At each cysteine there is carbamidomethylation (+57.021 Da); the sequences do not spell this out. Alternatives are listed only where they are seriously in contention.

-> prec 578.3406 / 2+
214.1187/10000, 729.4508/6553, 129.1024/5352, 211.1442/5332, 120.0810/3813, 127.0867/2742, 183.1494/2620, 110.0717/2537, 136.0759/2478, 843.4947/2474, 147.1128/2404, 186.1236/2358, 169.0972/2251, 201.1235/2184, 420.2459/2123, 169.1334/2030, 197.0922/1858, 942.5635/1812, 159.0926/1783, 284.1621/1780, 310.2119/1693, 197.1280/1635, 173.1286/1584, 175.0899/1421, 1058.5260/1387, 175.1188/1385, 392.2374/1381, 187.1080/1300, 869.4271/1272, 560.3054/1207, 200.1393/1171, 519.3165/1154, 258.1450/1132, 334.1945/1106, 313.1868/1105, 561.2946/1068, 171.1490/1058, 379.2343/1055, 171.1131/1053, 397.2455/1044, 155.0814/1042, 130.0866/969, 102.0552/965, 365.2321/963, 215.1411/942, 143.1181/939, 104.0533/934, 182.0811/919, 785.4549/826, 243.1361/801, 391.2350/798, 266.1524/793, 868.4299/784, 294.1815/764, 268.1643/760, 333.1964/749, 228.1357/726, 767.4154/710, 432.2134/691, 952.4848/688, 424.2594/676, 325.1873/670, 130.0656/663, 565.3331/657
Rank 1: VNVNPLVSSVK (high, 99%)
Mods: none; Formula: C51H90N14O16; Calculated mass: 1154.6659 Da; Error: +0.6 ppm; Matched intensity: 40%; Bonds covered: 6 of 10; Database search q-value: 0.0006; From protein: Multifunctional protein URA2 (URA2, P07259); Location: 1979-1989; Taxon: Saccharomyces cerevisiae; Measured neutral mass: 1154.667 Da; Specificity: one end was not made by the enzyme
Fragment annotation:
b2 214.1187
y7 729.4508
y1-H2O 129.1024
y8 843.4947
y1 147.1128
a2 186.1236
y4 420.2459
b2-NH3 197.0922
y9 942.5635
int(PLV) 310.2119
y5 519.3165
b3 313.1868
int(PLVS) 397.2455
y1-NH3 130.0866
y7^2 365.2321
int(VNPL) 424.2594
int(NPL) 325.1873

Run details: Sample origin: Saccharomyces cerevisiae. Sample details: material: affinity-purified protein complexes from cell lysate; medium: YPD rich medium; time: grown to OD600 1.0; extract: anti-FLAG or IgG bead affinity purification, on-bead trypsin digest. The digesting enzyme was trypsin. Measured on Q Exactive HF (HCD).